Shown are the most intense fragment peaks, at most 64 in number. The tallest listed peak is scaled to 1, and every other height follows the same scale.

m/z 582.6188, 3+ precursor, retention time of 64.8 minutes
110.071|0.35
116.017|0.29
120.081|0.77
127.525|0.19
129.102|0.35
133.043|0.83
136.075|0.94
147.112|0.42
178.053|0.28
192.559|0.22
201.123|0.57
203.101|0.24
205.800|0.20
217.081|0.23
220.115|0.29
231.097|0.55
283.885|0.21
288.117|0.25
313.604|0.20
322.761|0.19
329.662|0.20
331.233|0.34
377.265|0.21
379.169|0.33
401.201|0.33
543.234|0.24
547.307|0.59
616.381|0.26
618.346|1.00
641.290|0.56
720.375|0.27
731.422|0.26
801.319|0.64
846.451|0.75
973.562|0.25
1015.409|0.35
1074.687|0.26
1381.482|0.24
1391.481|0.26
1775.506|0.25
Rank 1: KYEGYC[Carbamidomethyl]VDLASEIAK
ID confidence: firm
PTMs: carbamidomethylation on C6 | Chemical formula: C77H120N18O26S | Mass error: +0.2 ppm | Backbone bonds with an ion: 8 of 14 | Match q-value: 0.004 | Precursor neutral mass: 1744.835 Da | Specificity: one end was not made by the enzyme
Fragment annotation:
ion	m/z
y1-18	129.10
immonium C(cam)	133.04
immonium Y	136.08
y1	147.11
y2-17	201.12
int. SE	217.08
int. ASE	288.12
y3	331.23
int. LASE	401.20
y5	547.31
y6	618.35
b5	641.29
y7	731.42
b6	801.32
y8	846.45
b8	1015.41

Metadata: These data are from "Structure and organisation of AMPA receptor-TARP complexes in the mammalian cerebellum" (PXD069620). Source organism: Sus scrofa domesticus. Sample conditions: material: cerebellar synaptosome AMPA receptor complexes; treatment: GluA4 nanobody (Nb74) pull-down. Proteins were digested with trypsin. MS2 spectra: HCD, acquired on Q Exactive Plus.